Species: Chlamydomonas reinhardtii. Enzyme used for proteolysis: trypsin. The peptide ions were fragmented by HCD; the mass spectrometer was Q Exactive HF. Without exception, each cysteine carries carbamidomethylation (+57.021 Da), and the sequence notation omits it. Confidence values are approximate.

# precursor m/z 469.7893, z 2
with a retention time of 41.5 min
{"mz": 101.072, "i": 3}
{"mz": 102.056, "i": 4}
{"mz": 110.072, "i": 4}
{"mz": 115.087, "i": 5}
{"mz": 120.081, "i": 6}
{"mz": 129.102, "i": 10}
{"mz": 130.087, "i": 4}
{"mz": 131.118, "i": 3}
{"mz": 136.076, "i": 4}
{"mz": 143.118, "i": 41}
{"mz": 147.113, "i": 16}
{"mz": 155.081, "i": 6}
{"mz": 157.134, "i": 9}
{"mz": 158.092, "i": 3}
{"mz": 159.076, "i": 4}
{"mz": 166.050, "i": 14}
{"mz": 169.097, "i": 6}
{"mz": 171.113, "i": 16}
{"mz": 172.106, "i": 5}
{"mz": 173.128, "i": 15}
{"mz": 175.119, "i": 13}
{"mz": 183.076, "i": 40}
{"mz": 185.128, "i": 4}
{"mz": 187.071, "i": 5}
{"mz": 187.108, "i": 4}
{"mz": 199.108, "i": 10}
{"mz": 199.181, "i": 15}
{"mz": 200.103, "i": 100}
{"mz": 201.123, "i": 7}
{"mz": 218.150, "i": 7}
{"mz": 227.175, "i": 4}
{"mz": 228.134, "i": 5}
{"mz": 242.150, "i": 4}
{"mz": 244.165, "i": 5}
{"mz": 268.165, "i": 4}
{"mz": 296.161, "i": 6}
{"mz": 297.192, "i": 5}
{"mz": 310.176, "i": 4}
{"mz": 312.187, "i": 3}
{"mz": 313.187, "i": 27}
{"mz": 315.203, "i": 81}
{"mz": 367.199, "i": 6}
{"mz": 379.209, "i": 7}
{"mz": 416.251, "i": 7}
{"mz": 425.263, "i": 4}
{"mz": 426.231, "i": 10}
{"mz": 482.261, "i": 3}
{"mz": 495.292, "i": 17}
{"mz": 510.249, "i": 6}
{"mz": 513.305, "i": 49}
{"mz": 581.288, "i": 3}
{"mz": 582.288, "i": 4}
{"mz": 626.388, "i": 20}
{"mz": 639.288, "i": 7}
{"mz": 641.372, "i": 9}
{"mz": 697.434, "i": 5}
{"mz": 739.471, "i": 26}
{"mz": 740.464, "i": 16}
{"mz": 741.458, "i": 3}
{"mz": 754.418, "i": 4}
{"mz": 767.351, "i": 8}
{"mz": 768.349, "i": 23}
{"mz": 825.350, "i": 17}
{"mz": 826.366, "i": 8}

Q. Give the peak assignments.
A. 200.10 b2; 315.20 y3; 513.31 y5; 183.08 b2-NH3; 313.19 b3; 739.47 y7; 626.39 y6; 495.29 y5-H2O; 147.11 y1; 171.11 int PT-CO; 199.18 int LL-CO; 129.10 y1-H2O; 199.11 int PT; 416.25 y4; 201.12 y2-NH3; 218.15 y2; 169.10 int PA; 296.16 b3-NH3; 367.20 int PTPA; 297.19 y3-H2O; 172.11 a2; 227.18 int LL; 130.09 y1-NH3; 425.26 y8-H2O++; 242.15 int QL; 101.07 imm(Q)

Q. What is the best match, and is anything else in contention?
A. AQLLPTPAK (confidence 99%)